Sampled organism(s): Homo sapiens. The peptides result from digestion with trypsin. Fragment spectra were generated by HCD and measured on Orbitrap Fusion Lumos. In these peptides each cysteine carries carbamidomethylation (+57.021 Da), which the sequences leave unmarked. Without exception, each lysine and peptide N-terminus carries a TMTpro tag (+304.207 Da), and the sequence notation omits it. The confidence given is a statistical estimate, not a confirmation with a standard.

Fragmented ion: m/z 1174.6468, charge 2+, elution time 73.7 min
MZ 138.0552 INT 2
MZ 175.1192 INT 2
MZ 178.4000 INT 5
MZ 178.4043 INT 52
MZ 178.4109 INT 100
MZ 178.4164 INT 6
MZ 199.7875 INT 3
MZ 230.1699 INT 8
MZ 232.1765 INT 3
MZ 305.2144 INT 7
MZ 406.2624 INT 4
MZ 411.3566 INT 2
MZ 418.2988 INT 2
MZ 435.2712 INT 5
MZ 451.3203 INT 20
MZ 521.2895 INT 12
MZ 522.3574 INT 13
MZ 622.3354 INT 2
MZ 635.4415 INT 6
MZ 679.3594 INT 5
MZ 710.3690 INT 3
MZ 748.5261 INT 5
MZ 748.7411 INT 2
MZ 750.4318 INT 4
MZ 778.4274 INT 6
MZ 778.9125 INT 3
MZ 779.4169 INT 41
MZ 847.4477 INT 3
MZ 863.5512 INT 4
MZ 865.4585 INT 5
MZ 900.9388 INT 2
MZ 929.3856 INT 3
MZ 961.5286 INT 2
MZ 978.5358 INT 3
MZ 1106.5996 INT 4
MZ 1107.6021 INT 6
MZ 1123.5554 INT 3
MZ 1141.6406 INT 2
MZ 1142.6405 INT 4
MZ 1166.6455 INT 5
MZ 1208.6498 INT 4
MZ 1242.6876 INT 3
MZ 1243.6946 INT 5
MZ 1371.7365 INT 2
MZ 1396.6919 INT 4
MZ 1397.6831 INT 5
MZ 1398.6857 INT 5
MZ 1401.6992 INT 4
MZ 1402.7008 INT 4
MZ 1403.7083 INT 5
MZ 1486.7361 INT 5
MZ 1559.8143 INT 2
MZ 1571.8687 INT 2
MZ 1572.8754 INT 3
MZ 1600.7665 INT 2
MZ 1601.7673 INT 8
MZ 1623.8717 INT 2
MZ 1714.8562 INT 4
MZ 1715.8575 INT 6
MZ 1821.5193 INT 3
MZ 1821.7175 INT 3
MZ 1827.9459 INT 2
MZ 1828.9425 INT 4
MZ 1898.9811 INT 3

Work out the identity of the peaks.
451.3203 = y1, 522.3574 = y2, 635.4415 = y3, 748.5261 = y4, 863.5512 = y5, 1141.6406 = y7, 1242.6876 = y8, 406.2624 = b1, 521.2895 = b2, 622.3354 = b3, 679.3594 = b4, 778.4274 = b5, 865.4585 = b6, 978.5358 = b7, 1106.5996 = b8, 1600.7665 = b12, 847.4477 = b6-H2O, 750.4318 = a5, 305.2144 = whole tag

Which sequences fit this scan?
TDTGVSLQTYDDLLAK
Chance of being right: 99%

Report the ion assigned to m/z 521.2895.
Ion b2 is the peak at m/z 521.2895: the first 2 residues (TD), charge 1+.

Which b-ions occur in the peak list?
b1, b2, b3, b4, b5, b6, b7, b8 and b12.

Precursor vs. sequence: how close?
Referenced to the computed m/z of 1174.6457, the error is +1.0 ppm.